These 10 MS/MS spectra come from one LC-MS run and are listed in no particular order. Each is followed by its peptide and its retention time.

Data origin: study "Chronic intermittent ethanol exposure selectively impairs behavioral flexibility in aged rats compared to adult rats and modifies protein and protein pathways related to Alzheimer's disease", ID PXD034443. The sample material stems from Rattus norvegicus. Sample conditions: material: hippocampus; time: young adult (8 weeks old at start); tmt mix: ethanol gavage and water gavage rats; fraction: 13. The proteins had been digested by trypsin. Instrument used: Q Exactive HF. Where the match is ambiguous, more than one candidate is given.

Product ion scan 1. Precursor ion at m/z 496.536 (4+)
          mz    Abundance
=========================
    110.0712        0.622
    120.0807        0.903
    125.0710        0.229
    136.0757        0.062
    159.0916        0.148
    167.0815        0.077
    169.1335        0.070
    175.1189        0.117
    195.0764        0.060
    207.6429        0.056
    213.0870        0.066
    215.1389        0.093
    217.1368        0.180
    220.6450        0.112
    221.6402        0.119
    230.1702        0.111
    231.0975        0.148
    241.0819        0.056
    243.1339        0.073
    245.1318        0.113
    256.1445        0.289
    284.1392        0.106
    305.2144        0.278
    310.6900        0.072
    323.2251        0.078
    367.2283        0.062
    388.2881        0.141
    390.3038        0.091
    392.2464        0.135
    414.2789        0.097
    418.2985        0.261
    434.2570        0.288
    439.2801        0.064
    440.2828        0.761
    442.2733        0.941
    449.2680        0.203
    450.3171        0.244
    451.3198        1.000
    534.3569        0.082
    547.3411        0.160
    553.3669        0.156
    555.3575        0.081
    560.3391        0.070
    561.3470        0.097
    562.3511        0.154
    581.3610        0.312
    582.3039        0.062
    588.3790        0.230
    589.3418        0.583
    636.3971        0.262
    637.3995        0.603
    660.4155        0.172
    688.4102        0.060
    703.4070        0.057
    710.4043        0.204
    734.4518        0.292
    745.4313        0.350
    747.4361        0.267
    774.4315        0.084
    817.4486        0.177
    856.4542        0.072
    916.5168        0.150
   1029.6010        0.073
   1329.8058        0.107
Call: (tmtpro)-YLELMIVNDHK(tmtpro) (confidence 98%)
Peak annotations: imm H (110.0712) | imm Y (136.0757) | tag ion (305.2144) | a1 (440.2828) | y1 (451.3198) | a2 (553.3669) | b2 (581.3610) | y2 (588.3790) | y3 (703.4070) | b3 (710.4043) | y4 (817.4486) | y5 (916.5168) | y6 (1029.6010)
RT (min): 57.1

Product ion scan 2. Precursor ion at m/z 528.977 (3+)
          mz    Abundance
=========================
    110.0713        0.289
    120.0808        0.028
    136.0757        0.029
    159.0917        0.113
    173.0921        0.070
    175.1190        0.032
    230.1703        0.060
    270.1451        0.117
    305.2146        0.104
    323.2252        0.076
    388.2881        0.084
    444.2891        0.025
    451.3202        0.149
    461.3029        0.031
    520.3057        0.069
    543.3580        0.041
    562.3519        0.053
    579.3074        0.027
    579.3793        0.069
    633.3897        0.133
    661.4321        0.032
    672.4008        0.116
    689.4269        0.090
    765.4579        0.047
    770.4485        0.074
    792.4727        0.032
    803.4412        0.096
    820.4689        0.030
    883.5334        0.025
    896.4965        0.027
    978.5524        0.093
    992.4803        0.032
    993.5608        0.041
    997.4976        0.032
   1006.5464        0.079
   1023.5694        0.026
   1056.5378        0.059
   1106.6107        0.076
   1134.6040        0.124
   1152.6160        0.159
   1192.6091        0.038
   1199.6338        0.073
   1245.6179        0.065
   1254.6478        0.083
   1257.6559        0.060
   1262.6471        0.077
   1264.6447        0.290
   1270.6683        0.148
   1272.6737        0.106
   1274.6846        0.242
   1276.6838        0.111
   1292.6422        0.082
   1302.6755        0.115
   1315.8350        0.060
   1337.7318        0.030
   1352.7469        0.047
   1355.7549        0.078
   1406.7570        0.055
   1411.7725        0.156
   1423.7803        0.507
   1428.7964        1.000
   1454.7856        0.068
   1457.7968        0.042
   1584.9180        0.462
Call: (tmtpro)-RVEMWQK(tmtpro) (confidence 98%)
Peak annotations: imm W (159.0917) | tag ion (305.2146) | y1 (451.3202) | b2-NH3 (543.3580) | y2-NH3 (562.3519) | y2 (579.3793) | a3 (661.4321) | b3-NH3 (672.4008) | b3 (689.4269) | y3 (765.4579) | a4 (792.4727) | b4-NH3 (803.4412) | b4 (820.4689) | y4 (896.4965) | a5 (978.5524) | b5 (1006.5464) | a6 (1106.6107) | b6 (1134.6040) | prec (1584.9180)
RT (min): 44.7

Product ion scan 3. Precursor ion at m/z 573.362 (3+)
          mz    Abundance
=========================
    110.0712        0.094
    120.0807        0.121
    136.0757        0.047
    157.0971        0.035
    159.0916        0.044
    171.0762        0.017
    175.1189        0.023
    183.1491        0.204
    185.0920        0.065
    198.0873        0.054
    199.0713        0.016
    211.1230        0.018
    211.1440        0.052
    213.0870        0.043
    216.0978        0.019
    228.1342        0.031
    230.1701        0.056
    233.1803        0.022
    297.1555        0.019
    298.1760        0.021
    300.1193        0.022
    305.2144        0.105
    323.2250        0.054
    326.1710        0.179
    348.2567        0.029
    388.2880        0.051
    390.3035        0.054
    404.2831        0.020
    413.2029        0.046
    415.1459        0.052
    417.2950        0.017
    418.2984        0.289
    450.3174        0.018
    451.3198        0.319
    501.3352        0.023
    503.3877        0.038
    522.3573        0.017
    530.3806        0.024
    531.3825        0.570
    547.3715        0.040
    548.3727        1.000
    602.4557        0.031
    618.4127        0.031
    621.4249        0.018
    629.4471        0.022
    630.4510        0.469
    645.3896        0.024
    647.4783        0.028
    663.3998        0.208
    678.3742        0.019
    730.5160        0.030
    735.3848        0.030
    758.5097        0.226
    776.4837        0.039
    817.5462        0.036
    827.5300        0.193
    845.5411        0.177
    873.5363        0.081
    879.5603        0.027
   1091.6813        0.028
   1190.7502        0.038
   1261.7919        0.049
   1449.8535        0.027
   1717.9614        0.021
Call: (tmtpro)-LIVQSPIDPK(tmtpro) (confidence 99%)
Peak annotations: int. SP-CO (157.0971) | int. PI-CO (183.1491) | int. SP (185.0920) | int. QS-H2O (198.0873) | int. PI (211.1440) | int. DP (213.0870) | int. QS (216.0978) | int. VQ (228.1342) | int. SPI (298.1760) | tag ion (305.2144) | int. PID (326.1710) | a1 (390.3035) | int. SPID (413.2029) | b1 (418.2984) | y1 (451.3198) | a2 (503.3877) | b2 (531.3825) | y2 (548.3727) | a3 (602.4557) | b3 (630.4510) | y3-H2O (645.3896) | y3 (663.3998) | a4 (730.5160) | b4 (758.5097) | y4 (776.4837) | a5 (817.5462) | b5-H2O (827.5300) | b5 (845.5411) | y5 (873.5363)
RT (min): 75.6

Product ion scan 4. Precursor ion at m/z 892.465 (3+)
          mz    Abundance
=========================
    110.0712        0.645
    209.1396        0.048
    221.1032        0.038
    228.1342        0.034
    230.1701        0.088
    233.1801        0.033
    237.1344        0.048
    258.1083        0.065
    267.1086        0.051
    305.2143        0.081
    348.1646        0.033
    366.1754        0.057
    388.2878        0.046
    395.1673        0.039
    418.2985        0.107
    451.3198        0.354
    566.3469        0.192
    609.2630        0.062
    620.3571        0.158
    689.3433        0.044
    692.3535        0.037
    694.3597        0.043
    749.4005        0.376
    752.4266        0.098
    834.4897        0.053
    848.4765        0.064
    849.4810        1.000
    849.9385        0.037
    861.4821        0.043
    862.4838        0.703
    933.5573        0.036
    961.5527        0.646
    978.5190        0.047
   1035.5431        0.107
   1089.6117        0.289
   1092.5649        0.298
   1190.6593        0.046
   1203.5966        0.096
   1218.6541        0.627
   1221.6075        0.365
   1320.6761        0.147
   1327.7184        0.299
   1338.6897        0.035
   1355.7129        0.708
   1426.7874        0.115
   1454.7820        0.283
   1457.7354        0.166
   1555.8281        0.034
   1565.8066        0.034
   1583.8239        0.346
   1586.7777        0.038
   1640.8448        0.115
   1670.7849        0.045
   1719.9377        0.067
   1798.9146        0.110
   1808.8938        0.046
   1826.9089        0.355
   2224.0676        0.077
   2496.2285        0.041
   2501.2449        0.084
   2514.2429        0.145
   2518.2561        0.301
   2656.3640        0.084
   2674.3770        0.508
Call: (tmtpro)-LSDELVQEHVEGGEPWDK(tmtpro) (confidence 99%)
Peak annotations: imm H (110.0712) | int. HV-CO (209.1396) | int. VQ (228.1342) | int. HV (237.1344) | int. QE (258.1083) | int. EH (267.1086) | tag ion (305.2143) | int. EHV-H2O (348.1646) | int. EHV (366.1754) | int. QEH (395.1673) | b1 (418.2985) | y1 (451.3198) | y2 (566.3469) | b3 (620.3571) | b4 (749.4005) | y3 (752.4266) | a5 (834.4897) | y4 (849.4810) | b5 (862.4838) | a6 (933.5573) | b6 (961.5527) | y5 (978.5190) | y6 (1035.5431) | b7 (1089.6117) | y7 (1092.5649) | a8 (1190.6593) | y8-H2O (1203.5966) | b8 (1218.6541) | y8 (1221.6075) | y9 (1320.6761) | a9 (1327.7184) | b9-NH3 (1338.6897) | b9 (1355.7129) | a10 (1426.7874) | b10 (1454.7820) | y10 (1457.7354) | a11 (1555.8281) | b11-H2O (1565.8066) | b11 (1583.8239) | y11 (1586.7777) | b12 (1640.8448) | a14 (1798.9146) | b14-H2O (1808.8938) | b14 (1826.9089)
RT (min): 71.4

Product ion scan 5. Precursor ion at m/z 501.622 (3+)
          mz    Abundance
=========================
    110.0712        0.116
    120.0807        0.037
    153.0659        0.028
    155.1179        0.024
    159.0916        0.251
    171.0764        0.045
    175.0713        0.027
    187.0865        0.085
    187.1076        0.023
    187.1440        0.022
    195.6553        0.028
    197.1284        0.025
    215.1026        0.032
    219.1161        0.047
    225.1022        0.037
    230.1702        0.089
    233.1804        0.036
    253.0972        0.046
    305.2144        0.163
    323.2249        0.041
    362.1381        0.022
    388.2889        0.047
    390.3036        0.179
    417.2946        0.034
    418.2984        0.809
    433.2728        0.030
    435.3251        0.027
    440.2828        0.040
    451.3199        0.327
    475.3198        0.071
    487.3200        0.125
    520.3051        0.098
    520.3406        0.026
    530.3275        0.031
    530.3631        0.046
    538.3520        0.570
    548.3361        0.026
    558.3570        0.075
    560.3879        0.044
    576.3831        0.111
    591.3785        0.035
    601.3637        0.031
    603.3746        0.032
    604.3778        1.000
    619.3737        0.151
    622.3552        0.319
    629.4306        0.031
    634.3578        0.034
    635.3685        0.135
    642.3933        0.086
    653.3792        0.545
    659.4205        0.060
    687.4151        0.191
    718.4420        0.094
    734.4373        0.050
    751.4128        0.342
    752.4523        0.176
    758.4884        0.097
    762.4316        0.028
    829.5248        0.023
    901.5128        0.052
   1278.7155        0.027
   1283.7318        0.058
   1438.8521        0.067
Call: (tmtpro)-IWM(ox)VDSK(tmtpro) (confidence 99%)
Peak annotations: imm W (159.0916) | int. VD-CO (187.1076) | int. VD (215.1026) | tag ion (305.2144) | int. M(ox)VD (362.1381) | a1 (390.3036) | b1 (418.2984) | y1 (451.3199) | y2-H2O (520.3406) | y2 (538.3520) | a2 (576.3831) | b2 (604.3778) | y3-H2O (635.3685) | y3 (653.3792) | b3-CH4SO (687.4151) | y4-H2O (734.4373) | b3 (751.4128) | y4 (752.4523) | b5-CH4SO (901.5128)
RT (min): 65.3

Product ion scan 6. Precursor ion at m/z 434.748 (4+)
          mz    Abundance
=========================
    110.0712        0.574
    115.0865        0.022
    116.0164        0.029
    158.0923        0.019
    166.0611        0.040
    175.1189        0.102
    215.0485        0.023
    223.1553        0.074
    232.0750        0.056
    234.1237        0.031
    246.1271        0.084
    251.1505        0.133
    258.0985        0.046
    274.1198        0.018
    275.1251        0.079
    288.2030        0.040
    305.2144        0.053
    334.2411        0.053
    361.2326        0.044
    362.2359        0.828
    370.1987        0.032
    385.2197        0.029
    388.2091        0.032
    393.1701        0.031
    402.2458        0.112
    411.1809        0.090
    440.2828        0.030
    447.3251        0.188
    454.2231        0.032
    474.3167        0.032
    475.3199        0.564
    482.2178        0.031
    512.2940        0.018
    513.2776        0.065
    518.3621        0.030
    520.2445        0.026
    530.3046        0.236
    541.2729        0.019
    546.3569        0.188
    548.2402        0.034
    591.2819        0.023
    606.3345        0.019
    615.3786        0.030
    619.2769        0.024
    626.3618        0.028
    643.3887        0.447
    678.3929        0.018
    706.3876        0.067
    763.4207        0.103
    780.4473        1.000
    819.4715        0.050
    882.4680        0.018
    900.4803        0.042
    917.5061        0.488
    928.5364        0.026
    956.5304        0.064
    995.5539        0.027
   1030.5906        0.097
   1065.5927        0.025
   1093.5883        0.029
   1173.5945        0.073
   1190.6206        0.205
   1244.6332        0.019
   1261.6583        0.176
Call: (tmtpro)-GLAC(cam)LHHLQNLR (confidence 99%)
Peak annotations: imm H (110.0712) | y1-NH3 (158.0923) | y1 (175.1189) | int. LH-CO (223.1553) | int. AC(cam) (232.0750) | int. C(cam)L-CO (246.1271) | int. LH (251.1505) | int. C(cam)L (274.1198) | int. HH (275.1251) | y2 (288.2030) | tag ion (305.2144) | a1 (334.2411) | b1 (362.2359) | y3-NH3 (385.2197) | int. LHH (388.2091) | y3 (402.2458) | int. C(cam)LH (411.1809) | a2 (447.3251) | b2 (475.3199) | int. AC(cam)LH (482.2178) | y4-H2O (512.2940) | y4-NH3 (513.2776) | a3 (518.3621) | y4 (530.3046) | b3 (546.3569) | int. C(cam)LHH (548.2402) | y5-NH3 (626.3618) | y5 (643.3887) | a4 (678.3929) | b4 (706.3876) | y6-NH3 (763.4207) | y6 (780.4473) | b5 (819.4715) | y7-NH3 (900.4803) | y7 (917.5061) | a6 (928.5364) | b6 (956.5304) | y8 (1030.5906) | a7 (1065.5927) | b7 (1093.5883) | y9-NH3 (1173.5945) | y9 (1190.6206) | y10-NH3 (1244.6332) | y10 (1261.6583)
RT (min): 42.3

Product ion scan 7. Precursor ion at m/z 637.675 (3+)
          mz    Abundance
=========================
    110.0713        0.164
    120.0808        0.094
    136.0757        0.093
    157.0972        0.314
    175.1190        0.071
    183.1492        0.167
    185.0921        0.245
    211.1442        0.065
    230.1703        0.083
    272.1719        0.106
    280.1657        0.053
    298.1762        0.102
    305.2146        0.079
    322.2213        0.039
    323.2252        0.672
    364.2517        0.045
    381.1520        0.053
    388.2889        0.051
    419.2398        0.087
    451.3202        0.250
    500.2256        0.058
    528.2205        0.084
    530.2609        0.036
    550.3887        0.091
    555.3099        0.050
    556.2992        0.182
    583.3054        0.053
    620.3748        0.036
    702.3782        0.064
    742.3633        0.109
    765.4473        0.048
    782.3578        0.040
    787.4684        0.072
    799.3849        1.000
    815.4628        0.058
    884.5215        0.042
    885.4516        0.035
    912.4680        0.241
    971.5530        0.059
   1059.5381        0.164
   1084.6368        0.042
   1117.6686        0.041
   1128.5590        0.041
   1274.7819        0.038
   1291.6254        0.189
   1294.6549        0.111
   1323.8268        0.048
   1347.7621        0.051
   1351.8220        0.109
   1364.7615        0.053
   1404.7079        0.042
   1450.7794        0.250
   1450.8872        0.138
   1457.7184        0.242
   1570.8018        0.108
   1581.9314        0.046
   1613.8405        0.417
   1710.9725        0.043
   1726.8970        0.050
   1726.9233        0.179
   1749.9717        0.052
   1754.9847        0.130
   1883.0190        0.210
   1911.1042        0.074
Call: (tmtpro)-SPIYSFIGGEHFPR (confidence 99%)
Peak annotations: imm H (110.0713) | imm F (120.0808) | imm Y (136.0757) | y1 (175.1190) | y2 (272.1719) | tag ion (305.2146) | a1 (364.2517) | int. GGEH (381.1520) | y3 (419.2398) | y4 (556.2992) | y6 (742.3633) | b4 (765.4473) | y7-NH3 (782.3578) | y7 (799.3849) | y8 (912.4680) | y9 (1059.5381) | y10-H2O (1128.5590) | y11-H2O (1291.6254) | y12-H2O (1404.7079)
RT (min): 53.8

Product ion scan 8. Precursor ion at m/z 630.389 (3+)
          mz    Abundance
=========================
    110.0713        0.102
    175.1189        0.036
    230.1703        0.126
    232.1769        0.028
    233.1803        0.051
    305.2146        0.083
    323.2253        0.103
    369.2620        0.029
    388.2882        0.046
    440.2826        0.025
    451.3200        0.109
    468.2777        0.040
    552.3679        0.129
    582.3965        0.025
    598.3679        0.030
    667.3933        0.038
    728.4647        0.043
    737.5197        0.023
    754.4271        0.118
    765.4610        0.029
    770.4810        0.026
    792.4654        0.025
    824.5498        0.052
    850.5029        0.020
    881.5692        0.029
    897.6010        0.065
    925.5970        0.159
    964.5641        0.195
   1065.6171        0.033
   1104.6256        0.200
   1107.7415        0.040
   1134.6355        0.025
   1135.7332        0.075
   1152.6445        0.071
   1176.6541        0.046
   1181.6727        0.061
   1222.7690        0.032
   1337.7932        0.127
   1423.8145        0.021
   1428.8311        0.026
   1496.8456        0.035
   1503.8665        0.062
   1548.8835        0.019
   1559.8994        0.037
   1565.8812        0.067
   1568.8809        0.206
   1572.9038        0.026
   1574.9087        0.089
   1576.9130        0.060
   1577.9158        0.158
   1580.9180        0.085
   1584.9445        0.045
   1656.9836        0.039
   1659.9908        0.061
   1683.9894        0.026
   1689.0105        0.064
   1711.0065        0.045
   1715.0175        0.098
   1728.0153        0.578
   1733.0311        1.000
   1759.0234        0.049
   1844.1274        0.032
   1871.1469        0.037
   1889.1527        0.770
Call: (tmtpro)-K(tmtpro)STPLSDTK(tmtpro) (confidence 99%)
Peak annotations: tag ion (305.2146) | b1²⁺ (369.2620) | y1 (451.3200) | y2 (552.3679) | y3 (667.3933) | b1 (737.5197) | y4 (754.4271) | b2 (824.5498) | a3 (897.6010) | b3 (925.5970) | y6 (964.5641) | y7 (1065.6171) | a5 (1107.7415) | y8-H2O (1134.6355) | b5 (1135.7332) | y8 (1152.6445) | b6 (1222.7690) | b7 (1337.7932) | prec (1889.1527)
RT (min): 39.2

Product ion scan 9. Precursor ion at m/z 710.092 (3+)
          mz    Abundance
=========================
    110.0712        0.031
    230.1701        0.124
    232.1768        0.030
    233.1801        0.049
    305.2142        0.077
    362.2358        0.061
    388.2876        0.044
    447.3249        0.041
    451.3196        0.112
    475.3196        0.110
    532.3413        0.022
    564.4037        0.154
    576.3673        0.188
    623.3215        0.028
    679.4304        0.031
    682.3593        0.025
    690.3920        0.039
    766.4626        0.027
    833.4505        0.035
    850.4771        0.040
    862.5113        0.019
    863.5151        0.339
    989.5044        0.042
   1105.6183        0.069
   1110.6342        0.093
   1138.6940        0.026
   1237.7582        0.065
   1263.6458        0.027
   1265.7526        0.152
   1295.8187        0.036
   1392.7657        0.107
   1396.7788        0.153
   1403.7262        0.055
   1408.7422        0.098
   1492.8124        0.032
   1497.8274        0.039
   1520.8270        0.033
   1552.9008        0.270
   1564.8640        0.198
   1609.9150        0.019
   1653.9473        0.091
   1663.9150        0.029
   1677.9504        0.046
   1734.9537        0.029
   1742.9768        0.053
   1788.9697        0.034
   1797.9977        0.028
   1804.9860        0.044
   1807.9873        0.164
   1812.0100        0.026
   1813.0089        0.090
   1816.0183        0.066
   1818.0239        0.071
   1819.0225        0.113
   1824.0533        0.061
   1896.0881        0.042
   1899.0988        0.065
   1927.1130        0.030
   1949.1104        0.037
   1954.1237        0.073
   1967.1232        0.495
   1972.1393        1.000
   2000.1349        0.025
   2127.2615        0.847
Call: (tmtpro)-GITPC(cam)K(tmtpro)PSDIK(tmtpro) (confidence 99%)
Peak annotations: tag ion (305.2142) | b1 (362.2358) | a2 (447.3249) | y1 (451.3196) | b2 (475.3196) | y2 (564.4037) | b3 (576.3673) | y3 (679.4304) | int. PC(cam)K(tmtpro) (690.3920) | y4 (766.4626) | b5 (833.4505) | y5 (863.5151) | int. PC(cam)K(tmtpro)PSD (989.5044) | a6 (1237.7582) | b6 (1265.7526) | y6 (1295.8187) | y8 (1552.9008) | b9 (1564.8640) | y9 (1653.9473) | b10 (1677.9504)
RT (min): 49.8

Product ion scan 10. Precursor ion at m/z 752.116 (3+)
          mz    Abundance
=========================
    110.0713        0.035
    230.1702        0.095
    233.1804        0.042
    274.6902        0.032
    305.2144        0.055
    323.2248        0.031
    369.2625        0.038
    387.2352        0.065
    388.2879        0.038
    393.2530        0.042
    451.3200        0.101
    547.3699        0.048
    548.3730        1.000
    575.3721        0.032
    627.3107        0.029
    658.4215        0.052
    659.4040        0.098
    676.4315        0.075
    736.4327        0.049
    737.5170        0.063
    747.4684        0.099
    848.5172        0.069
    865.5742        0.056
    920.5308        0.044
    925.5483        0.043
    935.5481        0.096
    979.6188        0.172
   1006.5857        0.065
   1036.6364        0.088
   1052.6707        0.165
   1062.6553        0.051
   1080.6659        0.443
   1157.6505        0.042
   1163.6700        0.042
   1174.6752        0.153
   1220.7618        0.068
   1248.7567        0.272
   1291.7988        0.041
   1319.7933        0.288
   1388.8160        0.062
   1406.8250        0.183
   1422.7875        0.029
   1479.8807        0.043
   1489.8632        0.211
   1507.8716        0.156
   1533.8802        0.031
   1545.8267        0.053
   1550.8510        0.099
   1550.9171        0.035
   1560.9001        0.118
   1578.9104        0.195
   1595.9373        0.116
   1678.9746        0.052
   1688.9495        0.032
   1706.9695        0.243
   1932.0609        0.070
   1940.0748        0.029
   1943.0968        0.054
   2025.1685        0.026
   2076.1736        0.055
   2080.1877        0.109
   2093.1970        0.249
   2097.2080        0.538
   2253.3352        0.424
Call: (tmtpro)-K(tmtpro)QNTPAASTAQPK(tmtpro) (confidence 99%)
Peak annotations: y2²⁺ (274.6902) | tag ion (305.2144) | b1²⁺ (369.2625) | y1 (451.3200) | y2 (548.3730) | y3-H2O (658.4215) | y3-NH3 (659.4040) | y3 (676.4315) | b1 (737.5170) | y4 (747.4684) | y5 (848.5172) | b2 (865.5742) | y6 (935.5481) | b3 (979.6188) | y7 (1006.5857) | a4 (1052.6707) | b4-H2O (1062.6553) | b4 (1080.6659) | y9-NH3 (1157.6505) | y9 (1174.6752) | a6 (1220.7618) | b6 (1248.7567) | a7 (1291.7988) | b7 (1319.7933) | b8-H2O (1388.8160) | b8 (1406.8250) | a9 (1479.8807) | b9-H2O (1489.8632) | b9 (1507.8716) | a10 (1550.9171) | b10-H2O (1560.9001) | b10 (1578.9104) | a11 (1678.9746) | b11-H2O (1688.9495) | b11 (1706.9695)
RT (min): 31.4